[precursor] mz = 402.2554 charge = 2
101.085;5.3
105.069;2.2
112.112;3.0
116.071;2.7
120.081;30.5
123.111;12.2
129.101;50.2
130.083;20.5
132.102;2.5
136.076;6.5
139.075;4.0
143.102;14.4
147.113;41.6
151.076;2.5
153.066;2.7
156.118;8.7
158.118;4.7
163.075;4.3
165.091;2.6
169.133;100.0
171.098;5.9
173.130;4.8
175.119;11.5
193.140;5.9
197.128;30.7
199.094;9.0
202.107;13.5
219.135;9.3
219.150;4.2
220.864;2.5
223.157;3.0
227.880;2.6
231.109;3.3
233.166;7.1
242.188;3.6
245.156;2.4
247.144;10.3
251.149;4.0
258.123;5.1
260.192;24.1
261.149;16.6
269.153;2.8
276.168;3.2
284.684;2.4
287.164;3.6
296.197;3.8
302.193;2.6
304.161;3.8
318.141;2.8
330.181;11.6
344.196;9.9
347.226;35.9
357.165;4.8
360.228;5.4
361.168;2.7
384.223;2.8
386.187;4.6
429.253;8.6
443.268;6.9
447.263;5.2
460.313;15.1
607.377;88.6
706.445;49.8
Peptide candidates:
  PVFLSLK (prob. 99%)
Modified residues: none; Share of listed intensity explained: 64%; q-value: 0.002; Neutral mass: 802.496 Da; Stretches of unproven order: none
Identified fragments: 147.113 = y1 | 260.192 = y2 | 347.226 = y3 | 460.313 = y4 | 607.377 = y5 | 706.445 = y6 | 197.128 = b2 | 344.196 = b3 | 129.101 = y1-H2O | 169.133 = a2 | 219.150 = VF-CO internal | 247.144 = VF internal | 360.228 = VFL internal | 120.081 = Imm-F

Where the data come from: Proteolytic enzyme: trypsin.